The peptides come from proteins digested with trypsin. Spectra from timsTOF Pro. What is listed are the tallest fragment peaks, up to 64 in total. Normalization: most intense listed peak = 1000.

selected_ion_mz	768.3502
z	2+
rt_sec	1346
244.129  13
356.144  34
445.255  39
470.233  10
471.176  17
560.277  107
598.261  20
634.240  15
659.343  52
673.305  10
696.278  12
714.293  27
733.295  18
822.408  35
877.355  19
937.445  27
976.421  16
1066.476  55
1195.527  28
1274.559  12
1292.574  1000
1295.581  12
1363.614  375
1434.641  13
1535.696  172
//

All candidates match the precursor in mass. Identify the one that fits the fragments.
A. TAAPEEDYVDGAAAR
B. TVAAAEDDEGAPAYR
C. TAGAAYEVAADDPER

Answer: A

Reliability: 99%
What each peak is: {"y5": 445.255, "y6 +D": 560.277, "y7 +V": 659.343, "y8 +Y": 822.408, "y9 +D": 937.445, "y10 +E": 1066.476, "y11 +E": 1195.527, "y11^2": 598.261, "y12 +P": 1292.574, "y13 +A": 1363.614, "y14 +A": 1434.641, "b3 +TAA": 244.129, "b5 +PE": 470.233, "b7 +ED": 714.293, "b8 +Y": 877.355, "b9 +V": 976.421, "y12-H2O": 1274.559, "y13-H2O^2": 673.305, "b7-H2O": 696.278, "precursor": 1535.696, "PEE internal": 356.144}